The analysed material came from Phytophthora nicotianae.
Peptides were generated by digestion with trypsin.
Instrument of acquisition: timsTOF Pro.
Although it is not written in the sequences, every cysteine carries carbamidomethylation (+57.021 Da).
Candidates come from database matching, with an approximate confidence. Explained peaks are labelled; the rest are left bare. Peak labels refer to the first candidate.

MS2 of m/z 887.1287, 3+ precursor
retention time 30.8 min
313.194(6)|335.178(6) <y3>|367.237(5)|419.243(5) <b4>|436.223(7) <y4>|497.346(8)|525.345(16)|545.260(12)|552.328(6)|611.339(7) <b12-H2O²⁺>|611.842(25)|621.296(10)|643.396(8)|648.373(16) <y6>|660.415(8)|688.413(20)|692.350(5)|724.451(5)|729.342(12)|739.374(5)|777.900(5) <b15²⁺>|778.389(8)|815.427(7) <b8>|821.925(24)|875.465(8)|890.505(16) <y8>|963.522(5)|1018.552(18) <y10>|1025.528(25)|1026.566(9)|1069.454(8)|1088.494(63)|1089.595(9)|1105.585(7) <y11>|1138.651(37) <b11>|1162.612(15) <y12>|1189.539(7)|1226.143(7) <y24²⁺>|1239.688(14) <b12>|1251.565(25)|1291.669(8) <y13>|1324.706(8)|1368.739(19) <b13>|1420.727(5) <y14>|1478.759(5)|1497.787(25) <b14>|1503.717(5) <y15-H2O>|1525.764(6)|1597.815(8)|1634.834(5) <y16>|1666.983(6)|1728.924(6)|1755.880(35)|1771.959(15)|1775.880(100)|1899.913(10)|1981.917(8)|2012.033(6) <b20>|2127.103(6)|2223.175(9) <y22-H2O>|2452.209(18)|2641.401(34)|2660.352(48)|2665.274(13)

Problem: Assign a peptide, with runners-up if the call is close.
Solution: HAPIHTSAPLLTEQ[Deamidated]GSGAEILVTGMK
Probability correct: 99%
Close rivals: none in contention

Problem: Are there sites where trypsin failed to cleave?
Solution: Zero missed sites.

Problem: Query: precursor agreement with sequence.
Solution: The expected m/z is 887.1302, making the error -1.7 ppm.

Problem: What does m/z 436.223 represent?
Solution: The peak at m/z 436.223 belongs to y4, i.e. the last 4 residues (TGMK), charge 1+.

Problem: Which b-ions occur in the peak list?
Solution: b4, b8, b11, b12, b13, b14, b15 and b20.